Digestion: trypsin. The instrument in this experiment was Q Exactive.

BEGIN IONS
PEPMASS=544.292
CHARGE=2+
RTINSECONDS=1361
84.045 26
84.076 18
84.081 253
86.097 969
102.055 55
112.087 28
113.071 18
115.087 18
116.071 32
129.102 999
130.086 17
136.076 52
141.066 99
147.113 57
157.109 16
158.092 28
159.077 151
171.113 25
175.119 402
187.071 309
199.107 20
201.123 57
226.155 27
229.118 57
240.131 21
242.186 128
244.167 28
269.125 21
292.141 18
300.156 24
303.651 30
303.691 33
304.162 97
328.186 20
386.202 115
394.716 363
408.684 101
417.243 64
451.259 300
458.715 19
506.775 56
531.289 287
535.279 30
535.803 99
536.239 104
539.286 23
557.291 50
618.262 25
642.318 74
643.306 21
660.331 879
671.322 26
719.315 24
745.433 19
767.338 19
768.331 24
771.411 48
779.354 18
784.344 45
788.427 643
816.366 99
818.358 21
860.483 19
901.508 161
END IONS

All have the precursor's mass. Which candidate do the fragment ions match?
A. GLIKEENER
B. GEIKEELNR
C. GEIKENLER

Option: C; peptide: GEIKENLER.

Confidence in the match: almost certain, 99%
Interpreted peaks:
175.119  y1
304.162  y2
417.243  y3
531.289  y4
660.331  y5
788.427  y6
394.716  y6²⁺
901.508  y7
451.259  y7²⁺
187.071  b2
300.156  b3
557.291  b5
157.109  y1-H2O
158.092  y1-NH3
642.318  y5-H2O
643.306  y5-NH3
386.202  y6-NH3²⁺
506.775  y8-H2O²⁺
539.286  b5-H2O
159.077  a2
242.186  int IK
84.045  immonium E-H2O
84.081  immonium K-NH3
86.097  immonium L/I
102.055  immonium E
112.087  immonium R-NH3